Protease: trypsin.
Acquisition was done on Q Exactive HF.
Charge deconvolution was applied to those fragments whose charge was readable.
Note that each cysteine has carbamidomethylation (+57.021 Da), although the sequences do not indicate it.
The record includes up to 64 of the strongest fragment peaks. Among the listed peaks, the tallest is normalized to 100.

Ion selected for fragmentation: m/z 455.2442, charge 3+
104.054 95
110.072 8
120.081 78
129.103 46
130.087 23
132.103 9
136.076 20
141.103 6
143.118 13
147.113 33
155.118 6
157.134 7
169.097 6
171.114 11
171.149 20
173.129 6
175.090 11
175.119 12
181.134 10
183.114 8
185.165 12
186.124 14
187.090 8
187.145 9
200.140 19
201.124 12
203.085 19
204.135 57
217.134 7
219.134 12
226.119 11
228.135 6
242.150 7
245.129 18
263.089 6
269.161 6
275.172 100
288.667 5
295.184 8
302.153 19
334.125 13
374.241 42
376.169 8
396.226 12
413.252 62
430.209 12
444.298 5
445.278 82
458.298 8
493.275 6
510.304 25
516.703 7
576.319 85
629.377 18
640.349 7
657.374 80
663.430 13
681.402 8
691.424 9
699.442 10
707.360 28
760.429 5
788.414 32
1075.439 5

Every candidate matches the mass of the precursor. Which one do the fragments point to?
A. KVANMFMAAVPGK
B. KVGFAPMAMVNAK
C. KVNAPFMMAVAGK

Choice C, KVNAPFMMAVAGK.

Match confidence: 99%
Fragment annotation:
| m/z | ion |
|---|---|
| 275.172 | y3 |
| 104.054 | imm. M |
| 576.319 | y6 |
| 445.278 | y5 |
| 657.374 | b6 |
| 120.081 | imm. F |
| 413.252 | b4 |
| 204.135 | y2 |
| 129.103 | y1-H2O |
| 374.241 | y4 |
| 147.113 | y1 |
| 788.414 | b7 |
| 707.360 | y7 |
| 510.304 | b5 |
| 130.087 | y1-NH3 |
| 302.153 | internal-MAV |
| 203.085 | internal-MA |
| 629.377 | a6 |
| 245.129 | internal-PF |
| 186.124 | y2-H2O |
| 334.125 | internal-MMA |
| 143.118 | internal-AV-CO |
| 396.226 | b4-NH3 |
| 430.209 | internal-NAPF |
| 171.114 | internal-AV |
| 175.090 | internal-MA-CO |
| 376.169 | internal-PFM |
| 640.349 | b6-NH3 |
| 217.134 | internal-PF-CO |
| 242.150 | internal-AVA |
| 263.089 | internal-MM |
| 493.275 | b5-NH3 |
| 228.135 | internal-VAG |
| 169.097 | internal-AP |
| 141.103 | internal-AP-CO |
| 288.667 | y6²⁺ |